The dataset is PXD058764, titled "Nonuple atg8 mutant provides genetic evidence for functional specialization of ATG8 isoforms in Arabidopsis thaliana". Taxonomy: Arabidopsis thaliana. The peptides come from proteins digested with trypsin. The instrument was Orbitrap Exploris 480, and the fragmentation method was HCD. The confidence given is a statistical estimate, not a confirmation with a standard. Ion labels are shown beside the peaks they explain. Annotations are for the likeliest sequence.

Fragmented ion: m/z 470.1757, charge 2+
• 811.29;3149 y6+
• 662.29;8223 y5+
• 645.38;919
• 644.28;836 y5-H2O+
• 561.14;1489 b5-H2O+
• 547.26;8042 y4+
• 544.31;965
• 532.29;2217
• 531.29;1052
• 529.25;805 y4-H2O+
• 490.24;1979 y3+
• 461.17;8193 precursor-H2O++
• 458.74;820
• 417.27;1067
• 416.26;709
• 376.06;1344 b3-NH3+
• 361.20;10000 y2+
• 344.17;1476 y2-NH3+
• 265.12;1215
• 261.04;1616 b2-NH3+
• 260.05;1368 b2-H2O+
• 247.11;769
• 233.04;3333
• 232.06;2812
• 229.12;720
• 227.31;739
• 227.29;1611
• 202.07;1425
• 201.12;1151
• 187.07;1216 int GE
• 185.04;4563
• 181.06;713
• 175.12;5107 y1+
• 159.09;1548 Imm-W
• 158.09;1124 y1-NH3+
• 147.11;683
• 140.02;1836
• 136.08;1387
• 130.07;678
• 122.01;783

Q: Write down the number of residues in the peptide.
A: Length: 7 residues.

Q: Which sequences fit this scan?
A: QC(mmts)DGEWR
Posterior probability: 0.99

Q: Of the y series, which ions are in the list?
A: y1, y2, y3, y4, y5 and y6.

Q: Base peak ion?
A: Identity of m/z 361.20: y2+ - the last 2 residues (WR), charge 1+.